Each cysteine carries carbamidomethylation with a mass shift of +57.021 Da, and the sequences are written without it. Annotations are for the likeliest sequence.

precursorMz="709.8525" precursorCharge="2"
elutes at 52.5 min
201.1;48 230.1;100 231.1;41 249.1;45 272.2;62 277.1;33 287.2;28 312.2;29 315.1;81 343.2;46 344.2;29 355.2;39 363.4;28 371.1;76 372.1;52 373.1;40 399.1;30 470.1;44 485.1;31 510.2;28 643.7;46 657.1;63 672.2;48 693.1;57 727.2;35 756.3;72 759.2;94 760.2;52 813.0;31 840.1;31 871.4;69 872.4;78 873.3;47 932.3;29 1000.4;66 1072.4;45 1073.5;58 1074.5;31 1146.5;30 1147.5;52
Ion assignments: {"363.4": "y3 +TSR", "510.2": "y4 +F", "657.1": "y5 +F", "756.3": "y6 +V", "871.4": "y7 +D", "1000.4": "y8 +E", "1147.5": "y9 +F", "272.2": "b3 +IGT"}
First choice: IGTFEDVFFTSR (0.99)
Mods: none
Molecular formula: C66H95N15O20
Calculated mass: 1417.6878 Da
Mass error: +1.9 ppm
Bond coverage: 7 of 11
Protein's organism: Bacillus subtilis
Stretches of unproven order: I1-T3, T10-R12

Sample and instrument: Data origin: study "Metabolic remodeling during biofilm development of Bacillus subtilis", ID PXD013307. Sampled organism(s): Bacillus subtilis subsp. subtilis NCIB 3610 = ATCC 6051 = DSM 10. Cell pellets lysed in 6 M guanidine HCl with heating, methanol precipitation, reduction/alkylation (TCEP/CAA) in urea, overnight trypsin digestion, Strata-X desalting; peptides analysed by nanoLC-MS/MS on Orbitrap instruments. Recorded for this sample: strain: NCIB 3610; material: pellicle biofilm cells; time: 32 h. The sample was digested using trypsin. Fragmentation type: HCD. MS2 resolution: low (0.5 m/z tolerance).